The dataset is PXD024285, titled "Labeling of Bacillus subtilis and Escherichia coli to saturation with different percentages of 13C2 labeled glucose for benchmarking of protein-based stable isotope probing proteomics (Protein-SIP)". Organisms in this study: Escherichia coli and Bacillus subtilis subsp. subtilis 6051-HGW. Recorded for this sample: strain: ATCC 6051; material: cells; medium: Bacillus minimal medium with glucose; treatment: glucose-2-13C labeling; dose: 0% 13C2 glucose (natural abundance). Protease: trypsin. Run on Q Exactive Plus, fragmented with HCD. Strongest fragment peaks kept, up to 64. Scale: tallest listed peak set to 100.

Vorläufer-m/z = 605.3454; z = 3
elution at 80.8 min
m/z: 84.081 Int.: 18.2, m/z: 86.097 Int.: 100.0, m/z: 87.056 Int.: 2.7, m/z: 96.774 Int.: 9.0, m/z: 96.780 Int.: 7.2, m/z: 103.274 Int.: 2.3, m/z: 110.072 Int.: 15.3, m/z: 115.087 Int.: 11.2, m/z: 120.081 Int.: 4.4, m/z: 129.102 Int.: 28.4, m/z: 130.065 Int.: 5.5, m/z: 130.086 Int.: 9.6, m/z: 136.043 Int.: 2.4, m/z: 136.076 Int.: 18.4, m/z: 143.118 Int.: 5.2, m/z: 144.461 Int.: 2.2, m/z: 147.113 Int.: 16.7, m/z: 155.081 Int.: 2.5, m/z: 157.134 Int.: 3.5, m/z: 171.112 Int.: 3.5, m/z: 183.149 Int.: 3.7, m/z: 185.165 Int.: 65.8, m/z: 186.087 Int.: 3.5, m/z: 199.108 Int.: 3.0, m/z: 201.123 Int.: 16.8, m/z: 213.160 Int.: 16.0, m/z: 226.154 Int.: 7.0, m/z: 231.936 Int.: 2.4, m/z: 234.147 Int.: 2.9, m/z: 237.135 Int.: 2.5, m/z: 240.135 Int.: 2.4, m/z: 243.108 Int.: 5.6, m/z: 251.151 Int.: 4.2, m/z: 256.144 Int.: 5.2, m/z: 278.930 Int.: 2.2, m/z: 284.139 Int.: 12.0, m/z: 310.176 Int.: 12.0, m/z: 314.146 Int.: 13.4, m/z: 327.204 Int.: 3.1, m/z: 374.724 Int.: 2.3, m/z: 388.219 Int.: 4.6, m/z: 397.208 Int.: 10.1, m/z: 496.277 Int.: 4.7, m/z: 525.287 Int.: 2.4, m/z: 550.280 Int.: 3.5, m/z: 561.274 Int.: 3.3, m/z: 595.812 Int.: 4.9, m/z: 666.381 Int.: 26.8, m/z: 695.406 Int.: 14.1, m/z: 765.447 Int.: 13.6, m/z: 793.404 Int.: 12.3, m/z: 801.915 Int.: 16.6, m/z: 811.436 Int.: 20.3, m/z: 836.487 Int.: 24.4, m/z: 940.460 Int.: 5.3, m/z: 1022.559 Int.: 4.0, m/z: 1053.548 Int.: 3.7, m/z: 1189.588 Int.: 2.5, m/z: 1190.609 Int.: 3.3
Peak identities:
| m/z | ion |
|---|---|
| 86.097 | immonium L/I |
| 129.102 | y1-H2O |
| 666.381 | y6 |
| 836.487 | y8 |
| 136.076 | immonium Y |
| 84.081 | immonium K-NH3 |
| 201.123 | internal LS |
| 147.113 | y1 |
| 695.406 | b7 |
| 765.447 | y7 |
| 284.139 | internal PW |
| 310.176 | y2 |
| 130.086 | y1-NH3 |
| 226.154 | internal PK |
| 143.118 | internal AV-CO |
| 256.144 | internal PW-CO |
| 496.277 | y4 |
| 388.219 | b8-NH3^2+ |
| 1022.559 | y9 |
| 183.149 | a2 |
| 171.112 | internal AV |
| 327.204 | internal KPT |
| 199.108 | internal PT |
| 525.287 | b10^2+ |
Proposed peptide: LPKPTGTPWAVGLSVYK
Reliability: 98%
Close rivals: -
Chemical formula: C87H136N20O22 | Theoretical neutral mass: 1813.0138 Da | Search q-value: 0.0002 | Protein match: Cell wall-binding protein YqgA (yqgA, P54484) | Organism: Bacillus subtilis | Residues whose order the peaks leave open: L1-T7, G12-L13, S14-V15